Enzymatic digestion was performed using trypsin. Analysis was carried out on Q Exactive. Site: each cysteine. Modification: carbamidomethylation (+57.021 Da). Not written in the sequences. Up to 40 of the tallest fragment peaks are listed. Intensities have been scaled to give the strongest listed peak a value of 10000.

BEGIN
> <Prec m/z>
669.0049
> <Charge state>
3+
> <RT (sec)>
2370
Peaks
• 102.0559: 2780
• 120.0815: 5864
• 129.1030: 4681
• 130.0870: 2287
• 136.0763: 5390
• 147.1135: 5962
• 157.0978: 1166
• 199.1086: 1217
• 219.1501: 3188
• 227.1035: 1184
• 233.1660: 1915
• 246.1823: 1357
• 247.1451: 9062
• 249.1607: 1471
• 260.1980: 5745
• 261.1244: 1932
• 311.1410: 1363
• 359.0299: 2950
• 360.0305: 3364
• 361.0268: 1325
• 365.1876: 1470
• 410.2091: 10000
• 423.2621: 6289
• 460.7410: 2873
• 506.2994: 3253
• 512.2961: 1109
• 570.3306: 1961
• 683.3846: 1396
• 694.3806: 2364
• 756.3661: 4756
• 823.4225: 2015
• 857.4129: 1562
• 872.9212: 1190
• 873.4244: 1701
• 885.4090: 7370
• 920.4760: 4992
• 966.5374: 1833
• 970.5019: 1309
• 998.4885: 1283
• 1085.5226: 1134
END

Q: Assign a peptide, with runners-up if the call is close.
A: {"LRGANEDELSPETSPYVK": "99%"}

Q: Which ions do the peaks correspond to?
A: 102.0559 immonium E, 129.1030 y1-18, 130.0870 y1-17, 136.0763 immonium Y, 147.1135 y1, 246.1823 y2, 460.7410 y8(2+), 506.2994 y4, 512.2961 b5, 694.3806 y6, 756.3661 b7, 823.4225 y7, 857.4129 a8, 885.4090 b8, 920.4760 y8, 970.5019 a9, 998.4885 b9, 1085.5226 b10

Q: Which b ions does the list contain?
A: b5, b7, b8, b9 and b10.

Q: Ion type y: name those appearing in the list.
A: y1, y2, y4, y6, y7 and y8.

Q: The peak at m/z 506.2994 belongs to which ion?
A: The peak at m/z 506.2994 comes from y4, that is, the last 4 residues (PYVK), charge 1+.